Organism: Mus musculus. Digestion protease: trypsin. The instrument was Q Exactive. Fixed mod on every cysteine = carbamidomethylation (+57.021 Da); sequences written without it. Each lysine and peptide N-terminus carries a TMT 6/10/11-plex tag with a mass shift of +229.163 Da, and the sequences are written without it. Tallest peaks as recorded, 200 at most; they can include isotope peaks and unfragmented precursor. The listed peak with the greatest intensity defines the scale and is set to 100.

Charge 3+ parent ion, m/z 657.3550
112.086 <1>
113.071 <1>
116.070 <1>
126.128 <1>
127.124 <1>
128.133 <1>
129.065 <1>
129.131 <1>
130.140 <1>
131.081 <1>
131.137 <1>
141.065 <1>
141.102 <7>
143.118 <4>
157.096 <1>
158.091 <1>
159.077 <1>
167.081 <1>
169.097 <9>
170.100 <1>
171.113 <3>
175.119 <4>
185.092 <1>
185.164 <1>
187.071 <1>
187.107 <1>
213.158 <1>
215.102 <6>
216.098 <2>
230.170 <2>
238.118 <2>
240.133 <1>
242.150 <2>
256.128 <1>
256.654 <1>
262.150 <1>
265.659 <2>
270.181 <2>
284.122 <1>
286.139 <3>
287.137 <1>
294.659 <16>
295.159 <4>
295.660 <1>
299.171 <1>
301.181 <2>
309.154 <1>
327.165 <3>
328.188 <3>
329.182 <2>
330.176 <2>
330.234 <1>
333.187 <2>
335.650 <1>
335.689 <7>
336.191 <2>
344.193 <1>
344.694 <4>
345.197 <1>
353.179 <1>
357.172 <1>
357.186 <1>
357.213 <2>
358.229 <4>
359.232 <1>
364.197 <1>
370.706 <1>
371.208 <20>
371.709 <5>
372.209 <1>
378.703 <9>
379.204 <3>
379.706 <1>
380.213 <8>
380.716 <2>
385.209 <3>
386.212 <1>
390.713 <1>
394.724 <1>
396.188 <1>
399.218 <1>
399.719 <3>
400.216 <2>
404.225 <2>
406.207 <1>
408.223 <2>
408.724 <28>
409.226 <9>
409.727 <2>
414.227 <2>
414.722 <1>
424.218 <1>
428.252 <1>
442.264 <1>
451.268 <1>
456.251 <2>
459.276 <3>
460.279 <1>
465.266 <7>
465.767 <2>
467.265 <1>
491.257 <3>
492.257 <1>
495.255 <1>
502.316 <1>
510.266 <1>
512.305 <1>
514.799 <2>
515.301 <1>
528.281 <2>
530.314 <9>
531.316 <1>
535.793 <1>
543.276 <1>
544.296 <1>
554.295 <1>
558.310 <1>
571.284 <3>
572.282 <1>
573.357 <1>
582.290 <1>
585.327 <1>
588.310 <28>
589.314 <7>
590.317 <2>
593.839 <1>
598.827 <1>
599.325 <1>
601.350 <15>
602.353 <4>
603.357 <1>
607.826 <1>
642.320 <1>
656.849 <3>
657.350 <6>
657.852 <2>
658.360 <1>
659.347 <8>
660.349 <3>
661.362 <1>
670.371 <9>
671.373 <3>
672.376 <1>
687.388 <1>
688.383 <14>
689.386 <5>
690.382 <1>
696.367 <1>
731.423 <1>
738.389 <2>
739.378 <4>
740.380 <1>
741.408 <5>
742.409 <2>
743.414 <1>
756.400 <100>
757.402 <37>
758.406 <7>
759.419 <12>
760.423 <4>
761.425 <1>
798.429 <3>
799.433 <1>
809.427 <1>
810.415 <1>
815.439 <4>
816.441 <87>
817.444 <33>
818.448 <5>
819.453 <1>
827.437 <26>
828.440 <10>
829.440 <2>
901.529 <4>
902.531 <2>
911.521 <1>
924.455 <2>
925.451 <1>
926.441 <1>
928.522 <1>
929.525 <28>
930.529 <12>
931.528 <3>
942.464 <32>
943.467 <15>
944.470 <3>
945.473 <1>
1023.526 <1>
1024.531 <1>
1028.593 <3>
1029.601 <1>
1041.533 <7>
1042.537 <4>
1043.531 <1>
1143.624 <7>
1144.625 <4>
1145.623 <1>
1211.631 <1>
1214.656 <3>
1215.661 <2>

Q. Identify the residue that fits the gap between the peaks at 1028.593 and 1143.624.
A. The step is 115.031; aspartate (D) has residue mass 115.027 and matches it.

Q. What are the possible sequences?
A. QTAASAGLVDAPAPSAASR
Confidence: high, 99%
Other contenders: none

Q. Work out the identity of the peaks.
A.
- 112.09: immonium R-NH3
- 126.13: tag reporter
- 127.12: tag reporter
- 128.13: tag reporter
- 129.07: AG internal
- 129.13: tag reporter
- 130.14: tag reporter
- 131.08: AS-CO internal
- 131.14: tag reporter
- 141.07: AS-H2O internal
- 141.10: AP-CO internal
- 143.12: GL-CO internal
- 157.10: PS-CO internal
- 158.09: y1-NH3
- 159.08: AS internal
- 167.08: PS-H2O internal
- 169.10: AP internal
- 170.10: AP internal iso1
- 171.11: GL internal
- 175.12: y1
- 185.09: PS internal
- 185.16: LV-CO internal
- 187.07: DA internal
- 187.11: VD-CO internal
- 213.16: LV internal
- 215.10: VD internal
- 216.10: SAG internal
- 230.17: whole tag
- 238.12: APS-H2O internal
- 240.13: APA internal
- 242.15: AGL internal
- 256.13: APS internal
- 262.15: y2
- 270.18: GLV internal
- 284.12: DAP internal
- 286.14: VDA internal
- 287.14: ASAG internal
- 294.66: y6++
- 295.16: y6++ iso1
- 295.66: y6++ iso2
- 327.17: APSA internal
- 328.19: LVD internal
- 329.18: SAGL internal
- 330.18: y7++
- 330.23: a1
- 333.19: y3
- 353.18: PAPS internal
- 358.23: b1
- 359.23: b1 iso1
- 378.70: y8++
- 379.20: y8++ iso1
- 379.71: y8++ iso2
- 385.21: GLVD internal
- 386.21: y4-H2O
- 404.23: y4
- 424.22: PAPSA internal
- 459.28: b2
- 460.28: b2 iso1
- 491.26: y5
- 492.26: y5 iso1
- 495.26: PAPSAA internal
- 502.32: a3
- 512.31: b3-H2O
- 530.31: b3
- 531.32: b3 iso1
- 571.28: y6-NH3
- 573.36: a4
- 588.31: y6
- 589.31: y6 iso1
- 590.32: y6 iso2
- 601.35: b4
- 602.35: b4 iso1
- 603.36: b4 iso2
- 642.32: y7-NH3
- 659.35: y7
- 660.35: y7 iso1
- 670.37: b5-H2O
- 671.37: b5-H2O iso1
- 672.38: b5-H2O iso2
- 688.38: b5
- 689.39: b5 iso1
- 731.42: a6
- 738.39: y8-H2O
- 739.38: y8-NH3
- 740.38: y8-NH3 iso1
- 741.41: b6-H2O
- 742.41: b6-H2O iso1
- 743.41: b6-H2O iso2
- 756.40: y8
- 757.40: y8 iso1
- 758.41: y8 iso2
- 759.42: b6
- 760.42: b6 iso1
- 761.43: b6 iso2
- 798.43: b7-H2O
- 799.43: b7-H2O iso1
- 809.43: y9-H2O
- 810.42: y9-NH3
- 816.44: b7
- 817.44: b7 iso1
- 818.45: b7 iso2
- 819.45: b7 iso3
- 827.44: y9
- 828.44: y9 iso1
- 829.44: y9 iso2
- 901.53: a8
- 902.53: a8 iso1
- 911.52: b8-H2O
- 924.46: y10-H2O
- 925.45: y10-H2O iso1
- 929.53: b8
- 930.53: b8 iso1
- 931.53: b8 iso2
- 942.46: y10
- 943.47: y10 iso1
- 944.47: y10 iso2
- 945.47: y10 iso3
- 1023.53: y11-H2O
- 1024.53: y11-H2O iso1
- 1028.59: b9
- 1029.60: b9 iso1
- 1041.53: y11
- 1042.54: y11 iso1
- 1143.62: b10
- 1144.63: b10 iso1
- 1145.62: b10 iso2
- 1211.63: y13
- 1214.66: b11
- 1215.66: b11 iso1